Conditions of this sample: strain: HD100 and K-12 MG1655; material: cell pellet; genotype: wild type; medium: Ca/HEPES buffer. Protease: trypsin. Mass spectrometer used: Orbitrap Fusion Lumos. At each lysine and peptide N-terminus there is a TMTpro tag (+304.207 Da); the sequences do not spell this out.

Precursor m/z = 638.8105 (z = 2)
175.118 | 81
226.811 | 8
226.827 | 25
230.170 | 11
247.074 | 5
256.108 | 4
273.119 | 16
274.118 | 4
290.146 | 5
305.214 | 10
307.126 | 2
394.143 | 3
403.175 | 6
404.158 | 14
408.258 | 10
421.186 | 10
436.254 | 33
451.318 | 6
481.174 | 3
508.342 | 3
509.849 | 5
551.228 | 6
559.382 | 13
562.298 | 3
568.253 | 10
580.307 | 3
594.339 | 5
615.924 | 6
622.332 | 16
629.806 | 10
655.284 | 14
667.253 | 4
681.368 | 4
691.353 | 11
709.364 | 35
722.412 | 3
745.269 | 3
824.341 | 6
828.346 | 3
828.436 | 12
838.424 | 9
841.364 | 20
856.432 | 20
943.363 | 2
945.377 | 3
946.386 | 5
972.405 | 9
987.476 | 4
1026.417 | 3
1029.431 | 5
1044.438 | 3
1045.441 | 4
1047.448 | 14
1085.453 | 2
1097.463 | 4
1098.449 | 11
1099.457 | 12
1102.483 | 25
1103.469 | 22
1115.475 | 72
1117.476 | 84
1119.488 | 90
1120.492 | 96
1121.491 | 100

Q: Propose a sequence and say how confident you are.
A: MWSFMDR - firm

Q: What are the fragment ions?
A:
y1 +R: 175.118
y2 +D: 290.146
y3 +M: 421.186
y4 +F: 568.253
y5 +S: 655.284
y6 +W: 841.364
b1 +M: 436.254
b2 +W: 622.332
b3 +S: 709.364
b4 +F: 856.432
b5 +M: 987.476
y2-NH3: 273.119
y3-H2O: 403.175
y3-NH3: 404.158
y4-NH3: 551.228
y6-NH3: 824.341
b3-H2O: 691.353
b4-H2O: 838.424
a1: 408.258
a2: 594.339
a3: 681.368
a4: 828.436
precursor-H2O^2: 629.806
internal FMD: 394.143
internal SFMD: 481.174
cleaved tag: 305.214

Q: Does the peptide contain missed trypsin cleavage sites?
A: Zero missed sites.

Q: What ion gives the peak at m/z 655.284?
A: m/z 655.284, ion y5, the last 5 residues (SFMDR), charge 1+.

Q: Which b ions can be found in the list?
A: b1, b2, b3, b4 and b5.

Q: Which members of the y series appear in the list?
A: y1, y2, y3, y4, y5 and y6.